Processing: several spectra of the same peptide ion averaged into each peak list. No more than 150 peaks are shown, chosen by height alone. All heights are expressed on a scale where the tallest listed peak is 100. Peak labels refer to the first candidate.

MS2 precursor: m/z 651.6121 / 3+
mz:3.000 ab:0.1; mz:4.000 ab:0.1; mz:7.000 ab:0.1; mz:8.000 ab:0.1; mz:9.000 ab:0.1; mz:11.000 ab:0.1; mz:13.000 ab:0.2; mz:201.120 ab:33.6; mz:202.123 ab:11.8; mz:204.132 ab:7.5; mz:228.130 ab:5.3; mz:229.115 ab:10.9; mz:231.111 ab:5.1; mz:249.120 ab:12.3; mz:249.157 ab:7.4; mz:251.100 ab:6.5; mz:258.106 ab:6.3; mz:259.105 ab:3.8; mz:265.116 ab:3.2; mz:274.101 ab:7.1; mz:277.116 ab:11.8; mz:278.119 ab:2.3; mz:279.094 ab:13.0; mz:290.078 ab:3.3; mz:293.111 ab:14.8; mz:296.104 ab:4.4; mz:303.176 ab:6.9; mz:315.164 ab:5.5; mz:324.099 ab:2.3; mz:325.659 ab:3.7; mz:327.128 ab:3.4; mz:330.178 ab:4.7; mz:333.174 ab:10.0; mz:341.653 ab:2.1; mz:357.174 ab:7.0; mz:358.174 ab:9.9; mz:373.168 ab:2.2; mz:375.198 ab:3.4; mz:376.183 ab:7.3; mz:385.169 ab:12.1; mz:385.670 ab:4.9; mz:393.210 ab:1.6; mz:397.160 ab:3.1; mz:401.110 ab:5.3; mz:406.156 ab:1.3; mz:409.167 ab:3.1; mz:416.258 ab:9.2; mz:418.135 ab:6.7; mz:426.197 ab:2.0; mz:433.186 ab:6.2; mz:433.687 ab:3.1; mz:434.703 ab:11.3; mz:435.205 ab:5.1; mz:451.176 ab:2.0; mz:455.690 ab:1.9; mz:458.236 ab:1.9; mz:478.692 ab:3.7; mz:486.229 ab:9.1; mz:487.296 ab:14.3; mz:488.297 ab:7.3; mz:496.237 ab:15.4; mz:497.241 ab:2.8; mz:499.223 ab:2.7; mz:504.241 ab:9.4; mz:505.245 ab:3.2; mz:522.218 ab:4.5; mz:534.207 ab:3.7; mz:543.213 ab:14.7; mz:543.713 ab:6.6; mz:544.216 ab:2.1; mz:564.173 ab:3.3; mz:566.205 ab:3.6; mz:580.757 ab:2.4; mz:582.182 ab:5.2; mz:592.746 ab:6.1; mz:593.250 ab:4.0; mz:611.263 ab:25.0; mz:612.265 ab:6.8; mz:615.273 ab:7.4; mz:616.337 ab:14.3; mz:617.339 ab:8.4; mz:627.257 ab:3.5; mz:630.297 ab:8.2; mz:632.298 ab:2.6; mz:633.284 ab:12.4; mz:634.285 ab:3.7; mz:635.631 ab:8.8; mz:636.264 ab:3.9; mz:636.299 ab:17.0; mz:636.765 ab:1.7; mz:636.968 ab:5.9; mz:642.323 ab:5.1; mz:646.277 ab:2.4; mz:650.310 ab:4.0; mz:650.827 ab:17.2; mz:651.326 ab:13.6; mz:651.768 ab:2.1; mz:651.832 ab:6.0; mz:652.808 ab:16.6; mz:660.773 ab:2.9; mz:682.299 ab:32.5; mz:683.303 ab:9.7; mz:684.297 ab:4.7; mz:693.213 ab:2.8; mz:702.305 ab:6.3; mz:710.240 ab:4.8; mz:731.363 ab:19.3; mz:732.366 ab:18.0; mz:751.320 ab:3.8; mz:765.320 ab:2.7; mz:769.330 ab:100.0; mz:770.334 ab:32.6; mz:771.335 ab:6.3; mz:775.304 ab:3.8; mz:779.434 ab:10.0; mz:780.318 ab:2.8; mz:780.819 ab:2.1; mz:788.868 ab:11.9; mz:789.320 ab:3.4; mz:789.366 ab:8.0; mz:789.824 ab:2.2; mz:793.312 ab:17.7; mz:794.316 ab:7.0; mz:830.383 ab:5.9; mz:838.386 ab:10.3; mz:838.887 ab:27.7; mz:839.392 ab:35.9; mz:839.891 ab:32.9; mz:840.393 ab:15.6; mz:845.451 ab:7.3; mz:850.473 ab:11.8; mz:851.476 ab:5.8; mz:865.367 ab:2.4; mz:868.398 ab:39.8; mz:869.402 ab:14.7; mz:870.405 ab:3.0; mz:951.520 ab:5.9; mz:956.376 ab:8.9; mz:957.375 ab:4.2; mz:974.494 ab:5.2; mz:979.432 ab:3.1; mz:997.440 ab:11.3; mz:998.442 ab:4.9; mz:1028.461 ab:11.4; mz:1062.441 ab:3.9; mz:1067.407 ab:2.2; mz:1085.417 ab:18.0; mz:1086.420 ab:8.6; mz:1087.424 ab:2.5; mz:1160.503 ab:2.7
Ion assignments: 204.132 -> y2 +GK, 333.174 -> y3 +E, 496.237 -> y4 +Y, 611.263 -> y5 +D, 682.299 -> y6 +A, 341.653 -> y6++, 769.330 -> y7 +S, 385.169 -> y7++, 868.398 -> y8 +V, 434.703 -> y8++, 997.440 -> y9 +E, 499.223 -> y9++, 1160.503 -> y10 +Y, 580.757 -> y10++, 660.773 -> y11++ +C(+57.02), 789.320 -> y13++ +QE, 277.116 -> b2 +EF, 376.183 -> b3 +V, 504.241 -> b4 +Q, 633.284 -> b5 +E, 793.312 -> b6 +C(+57.02), 956.376 -> b7 +Y, 1085.417 -> b8 +E, 315.164 -> y3-H2O, 751.320 -> y7-H2O, 979.432 -> y9-H2O, 780.318 -> y13-H2O++, 259.105 -> b2-H2O, 358.174 -> b3-H2O, 486.229 -> b4-H2O, 615.273 -> b5-H2O, 775.304 -> b6-H2O, 1067.407 -> b8-H2O, 249.120 -> a2, 765.320 -> a6, 201.120 -> int EV-CO, 228.130 -> int VQ, 229.115 -> int EV, 251.100 -> int DY-CO, 258.106 -> int QE, 265.116 -> int YE-CO, 274.101 -> int SAD, 279.094 -> int DY, 290.078 -> int EC(+57.02), 293.111 -> int YE, 296.104 -> int C(+57.02)Y-CO, 324.099 -> int C(+57.02)Y, 357.174 -> int VQE, 373.168 -> int VSAD, 375.198 -> int FVQ, 418.135 -> int QEC(+57.02), 582.182 -> int EC(+57.02)YE, 202.123 -> int EV-CO isotope, 278.119 -> b2 isotope, 385.670 -> y7++ isotope, 435.205 -> y8++ isotope, 497.241 -> y4 isotope, 505.245 -> b4 isotope, 612.265 -> y5 isotope, 634.285 -> b5 isotope, 683.303 -> y6 isotope, 684.297 -> y6 2nd isotope, 770.334 -> y7 isotope, 771.335 -> y7 2nd isotope, 780.819 -> y13-H2O++ isotope, 789.824 -> y13++ isotope, 794.316 -> b6 isotope, 869.402 -> y8 isotope, 870.405 -> y8 2nd isotope, 957.375 -> b7 isotope, 998.442 -> y9 isotope, 1086.420 -> b8 isotope, 1087.424 -> b8 2nd isotope
Candidate peptides:
1. EFVQEC(+57.02)YEVSADYEGK, 99%
Calculated monoisotopic mass: 1951.8146 Da | Source protein: Phosphoenolpyruvate carboxylase 1 (PEP1, P04711) | Location: 59-74 | Taxon: Zea mays | Residues the ladder does not order: E1-F2, G15-K16

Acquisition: The sample originates from Zea mays. Peptides were fragmented with CID.